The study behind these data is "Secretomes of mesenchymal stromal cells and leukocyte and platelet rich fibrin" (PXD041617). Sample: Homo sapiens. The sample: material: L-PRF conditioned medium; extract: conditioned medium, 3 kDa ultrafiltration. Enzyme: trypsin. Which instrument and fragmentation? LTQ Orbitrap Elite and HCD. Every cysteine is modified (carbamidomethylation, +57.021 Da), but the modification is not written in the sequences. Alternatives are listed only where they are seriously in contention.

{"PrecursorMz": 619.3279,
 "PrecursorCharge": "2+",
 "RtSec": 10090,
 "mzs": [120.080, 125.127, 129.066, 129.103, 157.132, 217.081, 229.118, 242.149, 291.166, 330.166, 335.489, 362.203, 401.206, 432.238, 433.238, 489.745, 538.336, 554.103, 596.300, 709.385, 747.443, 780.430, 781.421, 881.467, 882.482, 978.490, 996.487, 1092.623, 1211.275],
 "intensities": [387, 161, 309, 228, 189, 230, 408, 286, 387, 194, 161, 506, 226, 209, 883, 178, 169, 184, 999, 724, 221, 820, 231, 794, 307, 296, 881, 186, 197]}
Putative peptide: GALDTALYAAGSK (prob. 99%)
Modifications: none | Molecular formula: C54H88N14O19 | Calculated mass: 1236.6350 Da | Intensity explained: 76% | Bond coverage: 9 of 12 | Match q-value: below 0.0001 | Neutral mass: 1236.641 Da
Explained peaks:
m/z 129.066: b2
m/z 129.103: y1-H2O
m/z 217.081: int DT
m/z 229.118: int LD
m/z 242.149: b3
m/z 291.166: y3
m/z 330.166: int LDT
m/z 362.203: y4
m/z 432.238: y9-H2O++
m/z 433.238: y5
m/z 489.745: y10-H2O++
m/z 596.300: y6
m/z 709.385: y7
m/z 780.430: y8
m/z 881.467: y9
m/z 978.490: y10-H2O
m/z 996.487: y10